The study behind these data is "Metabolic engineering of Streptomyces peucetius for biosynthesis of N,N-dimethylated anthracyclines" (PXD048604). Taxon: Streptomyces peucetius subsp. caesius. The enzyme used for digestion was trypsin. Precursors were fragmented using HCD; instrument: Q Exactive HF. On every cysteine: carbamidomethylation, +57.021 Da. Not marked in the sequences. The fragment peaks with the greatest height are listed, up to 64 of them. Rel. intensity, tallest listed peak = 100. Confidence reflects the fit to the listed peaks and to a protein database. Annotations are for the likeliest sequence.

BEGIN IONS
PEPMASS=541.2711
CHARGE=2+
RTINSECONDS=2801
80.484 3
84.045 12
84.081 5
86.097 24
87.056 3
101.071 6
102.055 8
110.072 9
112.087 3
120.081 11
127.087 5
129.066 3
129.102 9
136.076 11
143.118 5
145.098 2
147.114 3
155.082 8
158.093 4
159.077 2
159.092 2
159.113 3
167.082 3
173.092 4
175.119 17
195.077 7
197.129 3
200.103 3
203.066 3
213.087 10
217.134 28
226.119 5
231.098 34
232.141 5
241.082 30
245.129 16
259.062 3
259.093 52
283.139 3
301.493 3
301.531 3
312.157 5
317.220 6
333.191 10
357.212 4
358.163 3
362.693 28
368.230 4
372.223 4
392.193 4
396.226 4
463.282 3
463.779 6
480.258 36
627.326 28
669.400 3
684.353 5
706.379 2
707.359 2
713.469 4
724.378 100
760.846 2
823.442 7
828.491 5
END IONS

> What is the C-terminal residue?
R (arginine).

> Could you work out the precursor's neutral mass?
1080.528 Da [(m/z − 1.00728) × 2].

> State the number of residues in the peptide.
Peptide length = 9 residues.

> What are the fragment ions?
175.119 = y1 +R; 232.141 = y2 +G; 333.191 = y3 +T; 480.258 = y4 +F; 627.326 = y5 +F; 724.378 = y6 +P; 362.693 = y6 2+; 823.442 = y7 +V; 259.093 = b2 +EE; 358.163 = b3 +V; 158.093 = y1-NH3; 707.359 = y6-NH3; 241.082 = b2-H2O; 102.055 = a1; 231.098 = a2; 159.077 = internal TG; 197.129 = internal VP; 217.134 = internal PF-CO; 245.129 = internal PF; 84.045 = immonium E-H2O; 112.087 = immonium R-NH3; 120.081 = immonium F

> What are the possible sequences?
EEVPFFTGR
Confidence in the match: firm, 99%

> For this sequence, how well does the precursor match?
Expected m/z 541.2693; deviation +3.4 ppm.

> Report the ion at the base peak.
The peak at m/z 724.378 comes from y6, that is, the last 6 residues (PFFTGR), charge 1+.

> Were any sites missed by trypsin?
No missed sites.

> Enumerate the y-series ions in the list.
y1, y2, y3, y4, y5, y6 and y7.